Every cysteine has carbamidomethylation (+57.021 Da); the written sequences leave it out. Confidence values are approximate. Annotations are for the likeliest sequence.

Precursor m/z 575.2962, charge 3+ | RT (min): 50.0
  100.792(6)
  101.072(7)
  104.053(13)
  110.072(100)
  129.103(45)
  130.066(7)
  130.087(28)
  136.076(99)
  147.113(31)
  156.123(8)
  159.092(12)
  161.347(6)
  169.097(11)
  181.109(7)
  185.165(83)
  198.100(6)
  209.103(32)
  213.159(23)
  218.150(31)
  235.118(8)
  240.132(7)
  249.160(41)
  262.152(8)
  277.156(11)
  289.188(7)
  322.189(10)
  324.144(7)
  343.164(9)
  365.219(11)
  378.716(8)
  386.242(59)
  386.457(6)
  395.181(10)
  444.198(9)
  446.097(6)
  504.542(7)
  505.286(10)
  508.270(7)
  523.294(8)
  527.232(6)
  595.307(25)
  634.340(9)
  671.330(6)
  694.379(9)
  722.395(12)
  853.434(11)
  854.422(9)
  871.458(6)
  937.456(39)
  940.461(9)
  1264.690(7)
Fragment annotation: 147.113: y1 | 218.150: y2 | 289.188: y3 | 386.242: y4 | 523.294: y5 | 262.152: y5(2+) | 722.395: y7 | 853.434: y8 | 940.461: y9 | 277.156: b2 | 671.330: b5 | 871.458: b7 | 129.103: y1-H2O | 130.087: y1-NH3 | 634.340: y6-NH3 | 249.160: a2 | 169.097: PA internal | 181.109: AH-CO internal | 209.103: AH internal | 235.118: HP internal | 240.132: PAA internal | 322.189: LAH internal | 324.144: HW internal | 395.181: AHW internal | 508.270: LAHW internal | 101.072: imm. Q | 104.053: imm. M | 110.072: imm. H | 136.076: imm. Y | 159.092: imm. W
Matches: {"YLAHWLSMAQHPAAK": 0.99}
PTMs: none
Calculated mass: 1722.8664 Da
Intensity explained: 69%
Backbone bonds with an ion: 10 of 14
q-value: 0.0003
Organism: Homo sapiens
Precursor neutral mass: 1722.867 Da
Order taken from the database: Y1-L2, A3-W5, A9-Q10

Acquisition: The sample analysed here came from Homo sapiens. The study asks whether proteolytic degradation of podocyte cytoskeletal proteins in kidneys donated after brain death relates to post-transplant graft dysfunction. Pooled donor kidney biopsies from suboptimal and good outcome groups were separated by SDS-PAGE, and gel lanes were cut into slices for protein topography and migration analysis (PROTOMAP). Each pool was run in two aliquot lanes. Conditions of this sample: run type: fraction series; material: kidney cortex biopsy, pooled; fraction: gel slice 11. For digestion, trypsin was used. The experiment used Q Exactive HF as its mass spectrometer.